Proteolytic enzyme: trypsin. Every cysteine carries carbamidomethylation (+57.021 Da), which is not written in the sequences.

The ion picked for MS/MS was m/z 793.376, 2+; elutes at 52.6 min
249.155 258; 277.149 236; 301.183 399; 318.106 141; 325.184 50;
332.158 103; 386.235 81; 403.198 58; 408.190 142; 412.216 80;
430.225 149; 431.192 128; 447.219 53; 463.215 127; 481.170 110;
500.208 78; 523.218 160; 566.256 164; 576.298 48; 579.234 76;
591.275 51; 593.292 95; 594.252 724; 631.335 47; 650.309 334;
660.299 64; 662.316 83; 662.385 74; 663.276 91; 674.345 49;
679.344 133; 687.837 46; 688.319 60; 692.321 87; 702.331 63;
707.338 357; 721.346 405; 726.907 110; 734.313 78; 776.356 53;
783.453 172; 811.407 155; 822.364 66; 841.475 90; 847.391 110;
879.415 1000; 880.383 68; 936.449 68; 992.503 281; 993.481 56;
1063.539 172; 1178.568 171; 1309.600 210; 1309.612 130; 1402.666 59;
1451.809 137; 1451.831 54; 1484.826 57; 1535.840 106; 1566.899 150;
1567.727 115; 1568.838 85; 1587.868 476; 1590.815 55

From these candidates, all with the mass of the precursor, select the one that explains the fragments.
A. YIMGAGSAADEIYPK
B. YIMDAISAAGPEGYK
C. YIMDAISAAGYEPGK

C fits best.

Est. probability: 99%
Peak labels: 249.16 -> a2, 277.15 -> b2, 301.18 -> y3, 408.19 -> b3, 412.22 -> y4-H2O, 430.23 -> y4, 431.19 -> internal IMDA, 523.22 -> b4, 593.29 -> y5, 594.25 -> b5, 650.31 -> y6, 679.34 -> a6, 707.34 -> b6, 721.35 -> y7, 776.36 -> b7-H2O, 847.39 -> b8-H2O, 879.42 -> y9, 936.45 -> b9, 992.50 -> y10, 993.48 -> b10, 1063.54 -> y11, 1178.57 -> y12, 1309.61 -> y13
Looks chimeric with: VSYPINHIENIVRPISSAPAAK, charge 3, m/z 792.77; its peaks: 386.24 -> y4, 447.22 -> b4, 631.34 -> y7, 674.35 -> b6, 811.41 -> b7, 841.48 -> y9